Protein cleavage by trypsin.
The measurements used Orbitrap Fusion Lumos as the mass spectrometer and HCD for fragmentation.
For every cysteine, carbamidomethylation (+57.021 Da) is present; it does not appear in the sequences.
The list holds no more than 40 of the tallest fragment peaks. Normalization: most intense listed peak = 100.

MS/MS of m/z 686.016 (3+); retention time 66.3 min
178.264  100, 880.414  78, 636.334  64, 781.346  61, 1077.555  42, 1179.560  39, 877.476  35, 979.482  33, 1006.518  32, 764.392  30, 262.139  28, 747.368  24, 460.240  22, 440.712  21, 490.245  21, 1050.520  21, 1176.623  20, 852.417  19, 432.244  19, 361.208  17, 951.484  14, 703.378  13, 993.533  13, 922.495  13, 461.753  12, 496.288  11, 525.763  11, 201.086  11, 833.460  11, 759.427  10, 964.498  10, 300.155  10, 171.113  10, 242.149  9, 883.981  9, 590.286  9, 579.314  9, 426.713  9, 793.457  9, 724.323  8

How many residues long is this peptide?
19 amino acid residues.

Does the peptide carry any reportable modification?
None.

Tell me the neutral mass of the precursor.
By the relation M = (m/z − 1.00728) × 3, M is 2055.026 Da.

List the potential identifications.
#1 DRPPEEGVVAELQGFAVDK | 0.99

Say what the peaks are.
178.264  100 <n/a>, 880.414  78 <b8>, 636.334  64 <y6>, 781.346  61 <b7>, 1077.555  42 <y10>, 1179.560  39 <b11>, 877.476  35 <y8>, 979.482  33 <b9>, 1006.518  32 <y9>, 764.392  30 <y7>, 262.139  28 <y2>, 747.368  24 <y7-NH3>, 460.240  22 <n/a>, 440.712  21 <b8^2>, 490.245  21 <b9^2>, 1050.520  21 <b10>, 1176.623  20 <y11>, 852.417  19 <a8>, 432.244  19 <y4>, 361.208  17 <y3>, 951.484  14 <a9>, 703.378  13 <n/a>, 993.533  13 <n/a>, 922.495  13 <n/a>, 461.753  12 <n/a>, 496.288  11 <n/a>, 525.763  11 <b10^2>, 201.086  11 <int. AE>, 833.460  11 <n/a>, 759.427  10 <n/a>, 964.498  10 <n/a>, 300.155  10 <int. VAE>, 171.113  10 <int. VA>, 242.149  9 <int. LQ>, 883.981  9 <n/a>, 590.286  9 <b11^2>, 579.314  9 <y5>, 426.713  9 <n/a>, 793.457  9 <n/a>, 724.323  8 <b6>

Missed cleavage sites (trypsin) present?
Missed sites: 0.

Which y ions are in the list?
y2, y3, y4, y5, y6, y7, y8, y9, y10 and y11.

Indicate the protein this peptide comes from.
CKLF like MARVEL transmembrane domain containing 5 (CMTM5, A0A2I3LVV0, Papio anubis), residues 9 to 27.